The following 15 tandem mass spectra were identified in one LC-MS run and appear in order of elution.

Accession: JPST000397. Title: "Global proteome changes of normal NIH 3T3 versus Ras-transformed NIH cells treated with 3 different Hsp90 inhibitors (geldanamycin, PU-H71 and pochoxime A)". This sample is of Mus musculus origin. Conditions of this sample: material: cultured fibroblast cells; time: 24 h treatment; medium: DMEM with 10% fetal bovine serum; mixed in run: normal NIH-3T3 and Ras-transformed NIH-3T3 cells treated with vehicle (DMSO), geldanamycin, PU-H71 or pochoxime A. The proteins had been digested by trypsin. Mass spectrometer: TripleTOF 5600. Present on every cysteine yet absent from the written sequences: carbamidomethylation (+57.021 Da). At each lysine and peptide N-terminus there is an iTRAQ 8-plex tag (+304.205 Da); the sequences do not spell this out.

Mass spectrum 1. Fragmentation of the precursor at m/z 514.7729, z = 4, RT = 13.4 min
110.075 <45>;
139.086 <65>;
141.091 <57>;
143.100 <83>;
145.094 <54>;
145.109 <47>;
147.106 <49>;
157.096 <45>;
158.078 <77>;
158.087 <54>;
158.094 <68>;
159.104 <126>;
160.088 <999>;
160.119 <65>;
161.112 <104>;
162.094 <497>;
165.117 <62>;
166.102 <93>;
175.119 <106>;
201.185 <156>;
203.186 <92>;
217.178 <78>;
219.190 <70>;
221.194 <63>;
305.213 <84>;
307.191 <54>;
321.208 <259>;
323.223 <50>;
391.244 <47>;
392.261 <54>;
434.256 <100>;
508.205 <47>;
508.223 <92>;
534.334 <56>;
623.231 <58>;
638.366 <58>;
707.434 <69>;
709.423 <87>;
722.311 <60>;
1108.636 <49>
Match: EKNQPEVDMSDR
Est. probability: 0.90
Precursor mass error: +5.3 ppm
Intensity explained: 13%
Identified fragments:
y1 175.119
y4 508.223
y6 722.311
b1 434.256
b4 1108.636
y1-NH3 158.094
tag ion 305.213

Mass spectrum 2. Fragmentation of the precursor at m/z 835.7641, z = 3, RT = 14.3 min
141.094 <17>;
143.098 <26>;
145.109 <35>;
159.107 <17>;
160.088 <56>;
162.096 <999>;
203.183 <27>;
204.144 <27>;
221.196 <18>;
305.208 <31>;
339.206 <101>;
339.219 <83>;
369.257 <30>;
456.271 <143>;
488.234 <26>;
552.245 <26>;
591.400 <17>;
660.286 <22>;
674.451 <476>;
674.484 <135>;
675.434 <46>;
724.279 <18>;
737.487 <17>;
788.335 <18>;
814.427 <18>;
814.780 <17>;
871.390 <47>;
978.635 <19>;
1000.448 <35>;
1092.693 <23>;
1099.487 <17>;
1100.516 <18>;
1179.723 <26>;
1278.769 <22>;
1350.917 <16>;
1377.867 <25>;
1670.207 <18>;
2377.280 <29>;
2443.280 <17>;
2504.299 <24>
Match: KIQGGSVVEM[Oxidation]QGDEM[Oxidation]TR
Est. probability: 0.90
Precursor mass error: -4.8 ppm
Intensity explained: 9%
Identified fragments:
y4 552.245
y6 724.279
b1++ 369.257
b3 978.635
b5 1092.693
b6 1179.723
b7 1278.769
b8 1377.867
prec-CH4SO+++ 814.427
tag ion 305.208

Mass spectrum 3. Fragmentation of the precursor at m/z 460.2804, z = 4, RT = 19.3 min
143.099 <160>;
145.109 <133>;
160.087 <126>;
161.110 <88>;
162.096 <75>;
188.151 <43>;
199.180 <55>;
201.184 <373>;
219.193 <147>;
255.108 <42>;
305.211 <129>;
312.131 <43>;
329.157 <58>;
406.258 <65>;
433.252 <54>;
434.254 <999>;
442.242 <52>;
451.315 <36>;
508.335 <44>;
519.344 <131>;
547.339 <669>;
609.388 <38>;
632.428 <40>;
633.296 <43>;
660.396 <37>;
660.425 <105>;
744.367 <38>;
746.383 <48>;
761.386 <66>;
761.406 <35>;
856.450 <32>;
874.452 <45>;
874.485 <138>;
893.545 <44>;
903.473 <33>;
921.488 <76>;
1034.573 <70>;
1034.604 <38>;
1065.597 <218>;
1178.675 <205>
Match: ELIIGDRQTGK
Est. probability: 0.99
Precursor mass error: +2.3 ppm
Intensity explained: 58%
Identified fragments:
y1 451.315
y2 508.335
y3 609.388
y5 893.545
y7 1065.597
y8 1178.675
b1 434.254
b2 547.339
b3 660.425
a1 406.258
a2 519.344
a3 632.428
int GDR 329.157
int IGDR 442.242
tag ion 305.211

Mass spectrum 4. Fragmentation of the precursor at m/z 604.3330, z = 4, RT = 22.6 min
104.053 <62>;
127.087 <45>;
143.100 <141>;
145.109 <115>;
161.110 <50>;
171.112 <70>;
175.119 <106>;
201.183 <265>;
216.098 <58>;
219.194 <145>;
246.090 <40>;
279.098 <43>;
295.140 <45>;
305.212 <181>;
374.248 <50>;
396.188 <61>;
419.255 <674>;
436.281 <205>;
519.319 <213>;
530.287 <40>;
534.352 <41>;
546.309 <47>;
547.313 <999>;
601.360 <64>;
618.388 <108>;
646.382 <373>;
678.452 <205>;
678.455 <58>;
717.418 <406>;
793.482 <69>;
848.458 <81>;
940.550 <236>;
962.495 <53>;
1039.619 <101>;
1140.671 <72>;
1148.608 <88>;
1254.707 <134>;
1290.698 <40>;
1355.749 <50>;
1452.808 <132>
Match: NQVAMNPTNTVFDAKR
Est. probability: 0.99
Precursor mass error: +1.3 ppm
Intensity explained: 72%
Identified fragments:
y1 175.119
y3 678.455
y4 793.482
y5 940.550
y6 1039.619
y7 1140.671
y8 1254.707
y9 1355.749
y10 1452.808
b1 419.255
b2 547.313
b3 646.382
b4 717.418
b5 848.458
b6 962.495
b2-NH3 530.287
a2 519.319
a3 618.388
int VA 171.112
int TN 216.098
int MN 246.090
imm(M) 104.053
tag ion 305.212

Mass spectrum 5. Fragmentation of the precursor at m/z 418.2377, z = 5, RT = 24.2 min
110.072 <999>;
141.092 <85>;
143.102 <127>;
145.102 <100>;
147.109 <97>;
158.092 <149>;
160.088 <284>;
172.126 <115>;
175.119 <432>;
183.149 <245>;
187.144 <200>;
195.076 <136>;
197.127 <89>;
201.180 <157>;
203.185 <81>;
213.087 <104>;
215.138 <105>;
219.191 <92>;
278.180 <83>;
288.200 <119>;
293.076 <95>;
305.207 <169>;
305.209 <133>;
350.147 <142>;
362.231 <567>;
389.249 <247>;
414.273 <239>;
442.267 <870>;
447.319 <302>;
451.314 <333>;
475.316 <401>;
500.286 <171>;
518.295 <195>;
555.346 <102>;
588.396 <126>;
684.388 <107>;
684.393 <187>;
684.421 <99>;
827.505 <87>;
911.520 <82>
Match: HLEINPDHPIVETLR
Est. probability: 0.99
Precursor mass error: +2.1 ppm
Intensity explained: 56%
Identified fragments:
y1 175.119
y2 288.200
y3 389.249
y4 518.295
y7 827.505
b1 442.267
b2 555.346
b2++ 278.180
b3 684.393
b5 911.520
y1-NH3 158.092
y4-H2O 500.286
a1 414.273
int TL-CO 187.144
int TL-H2O 197.127
int PD 213.087
int TL 215.138
int PDH 350.147
imm(H) 110.072
tag ion 305.209

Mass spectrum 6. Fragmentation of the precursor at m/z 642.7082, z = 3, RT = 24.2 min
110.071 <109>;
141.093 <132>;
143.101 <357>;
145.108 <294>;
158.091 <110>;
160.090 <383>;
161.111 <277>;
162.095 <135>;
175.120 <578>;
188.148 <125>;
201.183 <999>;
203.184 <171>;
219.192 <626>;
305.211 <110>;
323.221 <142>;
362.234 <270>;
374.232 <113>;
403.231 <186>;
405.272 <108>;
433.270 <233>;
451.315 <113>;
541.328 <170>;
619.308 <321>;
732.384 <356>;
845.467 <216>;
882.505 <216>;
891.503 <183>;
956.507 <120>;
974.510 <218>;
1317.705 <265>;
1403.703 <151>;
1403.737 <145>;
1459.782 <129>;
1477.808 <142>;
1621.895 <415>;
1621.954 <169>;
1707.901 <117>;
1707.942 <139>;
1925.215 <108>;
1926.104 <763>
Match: GASKEILSEVER
Est. probability: 0.99
Precursor mass error: -0.8 ppm
Intensity explained: 38%
Identified fragments:
y1 175.120
y3 403.231
y5 619.308
y6 732.384
y7 845.467
y8 974.510
b1 362.234
b2 433.270
b5++ 541.328
y1-NH3 158.091
y8-H2O 956.507
a2 405.272
prec 1926.104
tag ion 305.211

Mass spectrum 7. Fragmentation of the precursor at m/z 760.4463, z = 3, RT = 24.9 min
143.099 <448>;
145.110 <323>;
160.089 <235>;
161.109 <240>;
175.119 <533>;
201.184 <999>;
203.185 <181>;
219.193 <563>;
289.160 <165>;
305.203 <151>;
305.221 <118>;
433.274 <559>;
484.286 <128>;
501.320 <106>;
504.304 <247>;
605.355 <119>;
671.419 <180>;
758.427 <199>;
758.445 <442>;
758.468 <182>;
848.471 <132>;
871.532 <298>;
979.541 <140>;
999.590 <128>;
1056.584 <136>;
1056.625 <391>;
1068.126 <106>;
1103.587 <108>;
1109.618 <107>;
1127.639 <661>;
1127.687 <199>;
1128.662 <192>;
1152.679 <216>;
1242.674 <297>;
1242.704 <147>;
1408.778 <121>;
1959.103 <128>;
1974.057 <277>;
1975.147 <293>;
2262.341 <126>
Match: QATKDAGQISGLNVLR
Est. probability: 0.99
Precursor mass error: -2.1 ppm
Intensity explained: 43%
Identified fragments:
y1 175.119
y4 501.320
y6 671.419
y7 758.445
y8 871.532
y9 999.590
y10 1056.625
y11 1127.639
y12 1242.674
b1 433.274
b2 504.304
b3 605.355
b5 1152.679
b8 1408.778
y4-NH3 484.286

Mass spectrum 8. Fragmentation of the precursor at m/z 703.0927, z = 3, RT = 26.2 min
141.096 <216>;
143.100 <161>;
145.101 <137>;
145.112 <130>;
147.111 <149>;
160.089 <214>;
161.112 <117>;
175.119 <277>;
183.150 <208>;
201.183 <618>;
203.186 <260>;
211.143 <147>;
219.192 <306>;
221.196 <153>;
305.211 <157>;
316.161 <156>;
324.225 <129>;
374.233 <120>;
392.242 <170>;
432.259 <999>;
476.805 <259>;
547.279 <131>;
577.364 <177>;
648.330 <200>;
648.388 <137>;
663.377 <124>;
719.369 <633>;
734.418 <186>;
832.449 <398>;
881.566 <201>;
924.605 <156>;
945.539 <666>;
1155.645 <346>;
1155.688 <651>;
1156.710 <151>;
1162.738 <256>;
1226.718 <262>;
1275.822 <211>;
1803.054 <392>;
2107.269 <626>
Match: SGKAPILIATDVASR
Est. probability: 0.99
Precursor mass error: -2.8 ppm
Intensity explained: 60%
Identified fragments:
y1 175.119
y4 432.259
y5 547.279
y6 648.330
y7 719.369
y8 832.449
y9 945.539
y11 1155.688
y12 1226.718
b1 392.242
b3 881.566
b4++ 476.805
b6 1162.738
b7 1275.822
y3-NH3 316.161
prec 2107.269
int PI-CO 183.150
int PI 211.143
tag ion 305.211

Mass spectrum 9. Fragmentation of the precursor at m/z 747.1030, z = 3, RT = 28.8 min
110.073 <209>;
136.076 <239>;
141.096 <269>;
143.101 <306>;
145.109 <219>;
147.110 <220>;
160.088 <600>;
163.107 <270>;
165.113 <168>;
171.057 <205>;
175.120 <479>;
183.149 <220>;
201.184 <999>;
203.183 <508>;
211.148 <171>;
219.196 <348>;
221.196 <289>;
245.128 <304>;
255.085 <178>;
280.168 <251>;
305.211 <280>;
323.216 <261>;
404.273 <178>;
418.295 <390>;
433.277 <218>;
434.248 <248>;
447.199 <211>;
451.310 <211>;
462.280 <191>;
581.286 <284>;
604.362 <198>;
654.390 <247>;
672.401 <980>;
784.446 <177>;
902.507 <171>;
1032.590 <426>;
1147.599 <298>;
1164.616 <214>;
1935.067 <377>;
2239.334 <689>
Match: LQGGKDFNVPLSISR
Est. probability: 0.90
Precursor mass error: -3.3 ppm
Intensity explained: 33%
Identified fragments:
y1 175.120
y6 672.401
y9 1032.590
y10 1147.599
b1 418.295
b6++ 604.362
b9++ 784.446
y2-NH3 245.128
y6-H2O 654.390
y8-H2O++ 434.248
y14-H2O++ 902.507
tag ion 305.211

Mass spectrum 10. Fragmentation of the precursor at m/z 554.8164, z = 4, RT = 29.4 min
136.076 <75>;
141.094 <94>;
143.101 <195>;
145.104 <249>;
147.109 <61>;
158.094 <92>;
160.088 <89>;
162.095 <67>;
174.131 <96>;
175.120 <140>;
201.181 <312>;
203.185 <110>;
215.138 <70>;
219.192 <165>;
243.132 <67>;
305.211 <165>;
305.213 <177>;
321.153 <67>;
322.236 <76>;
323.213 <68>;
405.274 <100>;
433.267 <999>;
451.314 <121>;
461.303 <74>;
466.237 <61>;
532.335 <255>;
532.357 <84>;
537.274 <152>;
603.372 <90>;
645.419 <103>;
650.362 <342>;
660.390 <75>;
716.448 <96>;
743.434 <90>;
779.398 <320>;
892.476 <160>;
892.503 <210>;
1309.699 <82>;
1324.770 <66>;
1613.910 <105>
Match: QVAGTMKLELAQYR
Est. probability: 0.90
Precursor mass error: -11.0 ppm
Intensity explained: 61%
Identified fragments:
y1 175.120
y3 466.237
y4 537.274
y5 650.362
y6 779.398
y11 1613.910
y13++ 892.503
b1 433.267
b2 532.335
b3 603.372
b4 660.390
b6 892.476
b7 1324.770
y1-NH3 158.094
y2-NH3 321.153
b5-H2O 743.434
a1 405.274
int LE-CO 215.138
int LE 243.132
imm(Y) 136.076
tag ion 305.211

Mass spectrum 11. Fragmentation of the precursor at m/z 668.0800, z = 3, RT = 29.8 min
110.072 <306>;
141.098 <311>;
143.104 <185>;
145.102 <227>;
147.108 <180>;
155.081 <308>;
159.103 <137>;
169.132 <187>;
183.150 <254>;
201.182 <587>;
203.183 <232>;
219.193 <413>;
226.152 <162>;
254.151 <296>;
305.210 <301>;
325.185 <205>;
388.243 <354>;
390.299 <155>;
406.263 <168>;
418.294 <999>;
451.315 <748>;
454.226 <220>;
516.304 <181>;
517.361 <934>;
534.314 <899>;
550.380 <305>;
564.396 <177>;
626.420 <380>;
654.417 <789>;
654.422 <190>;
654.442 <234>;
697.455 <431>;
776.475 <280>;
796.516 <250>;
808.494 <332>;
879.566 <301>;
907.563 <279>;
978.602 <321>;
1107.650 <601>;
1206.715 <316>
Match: LVHPGVAEVVFVK
Est. probability: 0.99
Precursor mass error: -2.7 ppm
Intensity explained: 60%
Identified fragments:
y1 451.315
y2 550.380
y3 697.455
y4 796.516
b1 418.294
b2 517.361
b3 654.422
b5 808.494
b6 907.563
b7 978.602
b8 1107.650
b9 1206.715
b12++ 776.475
a1 390.299
a3 626.420
a6 879.566
int PG 155.081
int PGV 254.151
int PGVA 325.185
int PGVAE 454.226
imm(H) 110.072
tag ion 305.210

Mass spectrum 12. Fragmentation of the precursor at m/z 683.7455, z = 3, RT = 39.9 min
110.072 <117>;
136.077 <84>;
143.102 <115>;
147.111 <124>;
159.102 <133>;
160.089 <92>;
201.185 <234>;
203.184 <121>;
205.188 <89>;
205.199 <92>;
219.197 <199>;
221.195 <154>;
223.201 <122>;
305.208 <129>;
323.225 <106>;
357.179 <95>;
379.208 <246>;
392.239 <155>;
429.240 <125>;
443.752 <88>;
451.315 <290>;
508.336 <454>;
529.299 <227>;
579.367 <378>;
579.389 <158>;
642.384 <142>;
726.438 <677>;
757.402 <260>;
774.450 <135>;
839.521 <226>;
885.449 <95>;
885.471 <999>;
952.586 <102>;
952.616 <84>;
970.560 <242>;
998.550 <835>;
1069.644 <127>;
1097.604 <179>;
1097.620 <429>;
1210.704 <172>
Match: SHIDQLVLIFAGK
Est. probability: 0.99
Precursor mass error: -4.7 ppm
Intensity explained: 69%
Identified fragments:
y1 451.315
y2 508.336
y3 579.367
y4 726.438
y5 839.521
y6 952.616
b1 392.239
b2 529.299
b3 642.384
b4 757.402
b4++ 379.208
b5 885.471
b6 998.550
b7 1097.620
b8 1210.704
a6 970.560
imm(H) 110.072
tag ion 305.208

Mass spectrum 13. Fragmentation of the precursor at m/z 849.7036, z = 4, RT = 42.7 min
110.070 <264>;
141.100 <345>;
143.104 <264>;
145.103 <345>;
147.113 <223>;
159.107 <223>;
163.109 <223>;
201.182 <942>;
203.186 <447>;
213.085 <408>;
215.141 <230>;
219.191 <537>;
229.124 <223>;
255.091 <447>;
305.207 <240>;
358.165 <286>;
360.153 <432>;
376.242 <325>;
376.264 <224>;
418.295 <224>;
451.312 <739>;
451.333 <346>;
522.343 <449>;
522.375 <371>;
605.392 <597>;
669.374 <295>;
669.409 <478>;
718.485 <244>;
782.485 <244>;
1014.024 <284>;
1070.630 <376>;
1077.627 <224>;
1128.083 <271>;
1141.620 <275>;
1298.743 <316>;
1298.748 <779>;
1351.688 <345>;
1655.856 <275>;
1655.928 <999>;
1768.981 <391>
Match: AFKDIDIEDLEELDPDFIM[Oxidation]AK
Est. probability: 0.90
Precursor mass error: -3.9 ppm
Intensity explained: 43%
Identified fragments:
y1 451.312
y2 522.343
y3 669.374
y4 782.485
y7 1141.620
b1 376.242
b4 1070.630
b6 1298.748
b9 1655.928
b10 1768.981
b12++ 1014.024
b14++ 1128.083
y9-H2O 1351.688
int PDF 360.153
tag ion 305.207

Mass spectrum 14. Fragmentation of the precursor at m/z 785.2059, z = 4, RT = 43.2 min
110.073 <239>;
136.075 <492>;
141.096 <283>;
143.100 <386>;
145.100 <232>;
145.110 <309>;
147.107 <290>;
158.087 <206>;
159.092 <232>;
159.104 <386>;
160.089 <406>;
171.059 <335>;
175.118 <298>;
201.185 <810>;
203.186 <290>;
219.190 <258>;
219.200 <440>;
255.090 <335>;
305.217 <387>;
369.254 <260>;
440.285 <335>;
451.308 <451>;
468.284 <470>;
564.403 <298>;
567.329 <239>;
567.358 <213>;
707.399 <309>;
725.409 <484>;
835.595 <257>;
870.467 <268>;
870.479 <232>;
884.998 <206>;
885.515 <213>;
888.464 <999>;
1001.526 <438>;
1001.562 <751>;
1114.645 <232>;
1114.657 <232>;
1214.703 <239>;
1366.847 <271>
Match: YVASYLLAALGGNSSPSAKDIK
Est. probability: 0.90
Precursor mass error: +1.4 ppm
Intensity explained: 37%
Identified fragments:
y2 564.403
y7 1366.847
y12++ 884.998
b1 468.284
b4 725.409
b5 888.464
b6 1001.562
b7 1114.645
b4-H2O 707.399
b5-H2O 870.467
a1 440.285
imm(Y) 136.075

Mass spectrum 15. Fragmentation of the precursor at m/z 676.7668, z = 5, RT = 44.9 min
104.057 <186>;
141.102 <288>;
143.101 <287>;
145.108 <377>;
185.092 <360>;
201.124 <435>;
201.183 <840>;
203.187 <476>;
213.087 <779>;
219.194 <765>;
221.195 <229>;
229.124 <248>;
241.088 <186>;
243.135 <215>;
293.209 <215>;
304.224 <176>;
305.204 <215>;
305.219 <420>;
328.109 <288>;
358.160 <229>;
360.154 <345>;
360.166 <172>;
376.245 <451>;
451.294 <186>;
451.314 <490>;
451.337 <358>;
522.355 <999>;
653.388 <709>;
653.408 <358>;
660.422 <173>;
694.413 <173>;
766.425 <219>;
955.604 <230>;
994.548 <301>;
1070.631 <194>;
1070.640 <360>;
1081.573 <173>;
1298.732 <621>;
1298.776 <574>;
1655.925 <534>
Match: AFKDIDIEDLEELDPDFIMAK
Est. probability: 0.90
Precursor mass error: -1.8 ppm
Intensity explained: 35%
Identified fragments:
y1 451.314
y2 522.355
y3 653.388
b1 376.245
b3 955.604
b4 1070.640
b6 1298.776
b9 1655.925
int DPD 328.109
int DIE 358.160
int PDF 360.154